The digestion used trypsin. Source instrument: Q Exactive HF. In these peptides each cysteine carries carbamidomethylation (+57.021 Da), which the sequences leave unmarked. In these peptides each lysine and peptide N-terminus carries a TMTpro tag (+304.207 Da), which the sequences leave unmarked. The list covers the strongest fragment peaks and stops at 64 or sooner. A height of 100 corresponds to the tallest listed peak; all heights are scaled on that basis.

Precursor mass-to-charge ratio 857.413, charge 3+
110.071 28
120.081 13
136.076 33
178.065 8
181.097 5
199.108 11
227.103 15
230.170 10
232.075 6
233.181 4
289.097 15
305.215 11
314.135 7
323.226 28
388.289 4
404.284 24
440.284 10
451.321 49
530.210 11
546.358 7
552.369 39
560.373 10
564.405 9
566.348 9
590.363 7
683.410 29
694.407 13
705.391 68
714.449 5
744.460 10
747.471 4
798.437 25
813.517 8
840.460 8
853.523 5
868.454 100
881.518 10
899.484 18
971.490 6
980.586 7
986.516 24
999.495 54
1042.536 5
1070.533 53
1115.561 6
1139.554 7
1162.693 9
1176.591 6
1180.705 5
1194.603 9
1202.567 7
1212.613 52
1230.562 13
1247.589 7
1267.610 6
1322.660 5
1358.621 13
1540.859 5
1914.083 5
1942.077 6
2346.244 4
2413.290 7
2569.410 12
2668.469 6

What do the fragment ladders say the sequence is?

With a charge of 3+, the precursor at m/z 857.413 amounts to 2569.217 Da as a neutral molecule.

The y series is read from the C-terminus and starts from water plus a proton (19.018):
y1 451.321: +432.303 = K(+304.21)
y2 552.369: +101.048 = T
y3 683.410: +131.041 = M
y4 798.437: +115.027 = D
y5 899.484: +101.047 = T
y6 986.516: +87.032 = S
y7 1115.561: +129.045 = E
y8 1212.613: +97.052 = P
Going from the last y ion to the whole peptide (MH+): 1357.61 = an unassigned stretch

Here is the b series, read from the N-terminus and starting from a proton (1.007):
b1 404.284: +403.277 = V with the terminal +304.21
b2 590.363: +186.079 = W
b3 705.391: +115.028 = D
b4 868.454: +163.063 = Y
b5 999.495: +131.041 = M
b6 1070.533: +71.038 = A
b7 1230.562: +160.029 = C(+57.02)
b8 1358.621: +128.059 = Q

Answer: the peptide is VWDYMACQPESTDMTK, with calculated mass 2569.215 Da.

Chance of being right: 99%
Matched peaks: y1 at 451.321 | y2 at 552.369 | y3 at 683.410 | y4 at 798.437 | y5 at 899.484 | y6 at 986.516 | y7 at 1115.561 | y8 at 1212.613 | b1 at 404.284 | b2 at 590.363 | b3 at 705.391 | b4 at 868.454 | b5 at 999.495 | b6 at 1070.533 | b7 at 1230.562 | b8 at 1358.621 | y8-H2O at 1194.603 | y9-H2O at 1322.660 | a4 at 840.460 | a6 at 1042.536 | a7 at 1202.567 | PE-CO internal at 199.108 | PE internal at 227.103 | AC internal at 232.075 | CQ internal at 289.097 | PES internal at 314.135 | PESTD internal at 530.210 | immonium Y at 136.076 | tag ion at 305.215